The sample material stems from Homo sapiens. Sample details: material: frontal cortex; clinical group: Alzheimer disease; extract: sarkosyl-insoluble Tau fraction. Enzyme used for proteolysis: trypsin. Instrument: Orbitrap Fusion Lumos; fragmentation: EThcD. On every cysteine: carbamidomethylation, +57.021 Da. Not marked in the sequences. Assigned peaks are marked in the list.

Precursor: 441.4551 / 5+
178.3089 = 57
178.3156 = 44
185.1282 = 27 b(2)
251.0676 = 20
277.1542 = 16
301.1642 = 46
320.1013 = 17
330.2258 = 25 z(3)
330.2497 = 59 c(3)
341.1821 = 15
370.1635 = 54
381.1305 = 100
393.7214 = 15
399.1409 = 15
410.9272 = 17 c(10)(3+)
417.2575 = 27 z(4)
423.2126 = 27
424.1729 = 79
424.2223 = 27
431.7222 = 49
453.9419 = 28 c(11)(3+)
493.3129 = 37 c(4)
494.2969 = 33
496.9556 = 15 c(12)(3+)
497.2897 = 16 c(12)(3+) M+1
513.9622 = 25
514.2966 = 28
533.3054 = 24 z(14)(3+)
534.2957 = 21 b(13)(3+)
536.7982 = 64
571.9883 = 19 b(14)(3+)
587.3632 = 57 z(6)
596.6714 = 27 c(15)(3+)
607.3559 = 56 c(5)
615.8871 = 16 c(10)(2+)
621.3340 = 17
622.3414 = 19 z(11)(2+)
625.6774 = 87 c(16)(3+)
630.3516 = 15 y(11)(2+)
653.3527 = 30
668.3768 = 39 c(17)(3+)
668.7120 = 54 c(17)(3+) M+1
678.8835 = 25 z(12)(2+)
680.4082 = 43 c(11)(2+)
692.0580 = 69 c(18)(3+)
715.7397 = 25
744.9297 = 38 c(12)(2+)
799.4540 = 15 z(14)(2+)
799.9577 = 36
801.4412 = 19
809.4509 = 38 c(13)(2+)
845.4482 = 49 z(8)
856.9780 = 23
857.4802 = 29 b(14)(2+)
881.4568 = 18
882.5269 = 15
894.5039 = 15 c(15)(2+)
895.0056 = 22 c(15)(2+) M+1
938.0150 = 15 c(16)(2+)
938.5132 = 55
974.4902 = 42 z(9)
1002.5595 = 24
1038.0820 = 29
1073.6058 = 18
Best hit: LAKYNQLLRIEEELGSKAK
Conf.: almost certain
Runners-up: none
PTMs: none; Elemental formula: C98H167N27O30; Error: +0.9 ppm; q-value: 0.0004; Observed mass: 2202.239 Da; Stretches of unproven order: L1-A2, Q6-L7, R9-I10